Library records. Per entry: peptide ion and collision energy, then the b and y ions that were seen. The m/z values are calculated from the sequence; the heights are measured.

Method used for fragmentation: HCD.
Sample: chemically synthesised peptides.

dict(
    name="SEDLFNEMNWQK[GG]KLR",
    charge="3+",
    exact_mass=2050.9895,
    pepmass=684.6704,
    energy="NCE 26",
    x=[175.119,217.082,332.109,416.298,445.193,486.791,543.812,592.261,609.332,658.436,673.854,730.875,786.494,804.409,860.951,918.465,972.574,982.986,1086.617,1217.657],
    ab=[20,240,300,20,70,20,20,20,60,10,80,430,20,799,270,999,20,40,20,20],
    annotation=["y_1+","b_2+","b_3+","y_3+","b_4+","y_6++","y_7++","b_5+","y_8++","y_4+","y_9++","y_10++","y_5+","y_11++","y_12++","y_13++","y_6+","y_14++","y_7+","y_8+"]
)

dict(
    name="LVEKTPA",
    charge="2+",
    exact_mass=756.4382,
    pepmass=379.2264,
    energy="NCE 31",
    x=[187.108,213.160,288.155,416.250,545.293,571.345,644.361],
    ab=[999,130,430,60,140,40,50],
    annotation=["y_2+","b_2+","y_3+","y_4+","y_5+","b_5+","y_6+"]
)

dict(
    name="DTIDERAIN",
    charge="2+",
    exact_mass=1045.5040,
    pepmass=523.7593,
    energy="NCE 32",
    x=[133.061,217.082,246.145,330.166,473.283,602.326,717.353,730.337,801.374,830.437,914.458],
    ab=[320,240,30,10,70,370,999,80,190,450,160],
    annotation=["y_1+","b_2+","y_2+","b_3+","y_4+","y_5+","y_6+","b_6+","b_7+","y_7+","b_8+"]
)

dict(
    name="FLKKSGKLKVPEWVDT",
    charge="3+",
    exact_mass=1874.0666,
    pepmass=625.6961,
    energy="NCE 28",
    x=[120.066,235.092,261.160,334.161,389.255,395.253,451.795,515.842,517.350,520.240,565.376,604.382,613.903,678.424,746.336,771.464,807.964,820.998,902.582,1129.746],
    ab=[999,559,60,30,20,50,20,50,40,10,150,20,20,170,30,470,40,440,20,50],
    annotation=["y_1+","y_2+","b_2+","y_3+","b_3+","b_7++","b_8++","b_9++","b_4+","y_4+","b_10++","b_5+","b_11++","b_12++","y_6+","b_13++","y_14++","b_14++","b_8+","b_10+"]
)

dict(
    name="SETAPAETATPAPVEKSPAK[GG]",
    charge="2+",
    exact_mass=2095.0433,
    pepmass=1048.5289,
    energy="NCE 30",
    x=[217.082,261.156,318.130,332.193,389.167,429.246,486.219,516.278,557.257,569.317,644.373,686.299,773.415,787.347,854.449,858.384,889.968,940.492,959.432,969.536,1040.573,1127.521,1137.626,1238.674,1309.711,1410.759,1539.801,1610.838,1667.812,1707.891],
    ab=[120,200,170,50,80,410,30,200,30,20,140,80,100,60,549,50,70,50,100,440,80,30,999,280,140,160,40,30,40,150],
    annotation=["b_2+","y_1+","b_3+","y_2+","b_4+","y_3+","b_5+","y_4+","b_6+","y_10++","y_5+","b_7+","y_6+","b_8+","y_16++","b_9+","y_17++","y_18++","b_10+","y_8+","y_9+","b_12+","y_10+","y_11+","y_12+","y_13+","y_14+","y_15+","b_17+","y_16+"]
)

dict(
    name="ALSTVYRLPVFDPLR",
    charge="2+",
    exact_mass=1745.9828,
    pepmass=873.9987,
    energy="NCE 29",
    x=[175.119,385.256,791.441,843.472,904.525,956.556,1362.742,1572.878],
    ab=[80,999,20,40,20,20,529,10],
    annotation=["y_1+","y_3+","b_7+","y_7+","b_8+","y_8+","b_12+","b_14+"]
)

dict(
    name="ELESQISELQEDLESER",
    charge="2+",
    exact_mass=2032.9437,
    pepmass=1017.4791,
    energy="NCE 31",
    x=[175.119,243.134,304.162,372.177,391.194,459.209,520.236,587.267,633.320,700.351,748.347,877.390,1005.448,1118.532,1247.575,1334.607,1447.691],
    ab=[130,200,30,150,210,40,140,170,190,150,160,290,440,380,190,999,300],
    annotation=["y_1+","b_2+","y_2+","b_3+","y_3+","b_4+","y_4+","b_5+","y_5+","b_6+","y_6+","y_7+","y_8+","y_9+","y_10+","y_11+","y_12+"]
)

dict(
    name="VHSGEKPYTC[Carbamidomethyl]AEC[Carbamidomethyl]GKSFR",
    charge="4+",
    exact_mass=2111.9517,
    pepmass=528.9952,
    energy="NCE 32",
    x=[175.119,237.135,269.161,297.672,322.187,324.167,368.193,377.687,409.219,442.208,449.725,477.727,492.552,510.231,535.250,537.314,557.742,580.264,594.336,597.271,597.931,608.266,615.782,626.282,638.326,671.968,680.304,689.798,738.324,754.366,802.371,883.409,954.446,1114.477,1215.525],
    ab=[70,549,10,20,30,40,10,160,170,20,20,50,200,80,60,40,150,20,160,120,30,240,20,999,40,50,20,170,539,150,30,80,70,40,30],
    annotation=["y_1+","b_2+","y_4++","y_5++","y_2+","b_3+","b_7++","y_6++","y_3+","y_7++","b_8++","y_8++","y_12+++","b_5+","y_13+++","y_4+","y_9++","b_10++","y_5+","y_15+++","b_16+++","y_10++","b_11++","y_16+++","b_6+","y_17+++","b_12++","y_11++","y_12++","y_6+","y_13++","y_7+","y_8+","y_9+","y_10+"]
)